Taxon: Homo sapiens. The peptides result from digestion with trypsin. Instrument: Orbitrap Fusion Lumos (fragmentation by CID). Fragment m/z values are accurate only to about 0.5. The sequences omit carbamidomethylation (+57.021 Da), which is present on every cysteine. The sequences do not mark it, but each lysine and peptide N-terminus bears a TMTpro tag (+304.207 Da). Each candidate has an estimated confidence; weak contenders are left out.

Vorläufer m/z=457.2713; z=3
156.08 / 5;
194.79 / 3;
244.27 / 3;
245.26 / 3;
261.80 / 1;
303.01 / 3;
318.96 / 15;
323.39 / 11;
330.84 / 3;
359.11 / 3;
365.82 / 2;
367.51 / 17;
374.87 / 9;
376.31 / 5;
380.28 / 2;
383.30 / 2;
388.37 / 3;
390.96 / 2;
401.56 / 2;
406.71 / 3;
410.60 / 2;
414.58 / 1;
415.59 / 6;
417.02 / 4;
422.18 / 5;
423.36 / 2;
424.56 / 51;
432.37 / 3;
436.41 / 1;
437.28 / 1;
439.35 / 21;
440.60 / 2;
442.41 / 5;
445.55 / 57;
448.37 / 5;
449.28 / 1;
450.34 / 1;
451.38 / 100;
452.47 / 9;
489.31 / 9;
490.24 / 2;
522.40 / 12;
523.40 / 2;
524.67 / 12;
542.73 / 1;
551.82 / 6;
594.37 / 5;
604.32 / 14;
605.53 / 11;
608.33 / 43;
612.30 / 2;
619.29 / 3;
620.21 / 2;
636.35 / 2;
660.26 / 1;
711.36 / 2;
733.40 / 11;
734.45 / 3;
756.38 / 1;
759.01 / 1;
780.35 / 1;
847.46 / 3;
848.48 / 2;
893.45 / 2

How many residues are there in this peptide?
Number of residues: 7.

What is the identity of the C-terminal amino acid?
Residue: lysine (K).

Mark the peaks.
451.38  y1
522.40  y2
847.46  y5
424.56  y5(2+)
318.96  b3(2+)
376.31  b4(2+)
733.40  b4-H2O
608.33  a3
367.51  b4-H2O(2+) or y4(2+)
452.47  y1 13C

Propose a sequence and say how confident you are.
1) M[Oxidation]ALDPAK, probability 0.90
2) ALDENAK via the M+1 peak, probability 0.05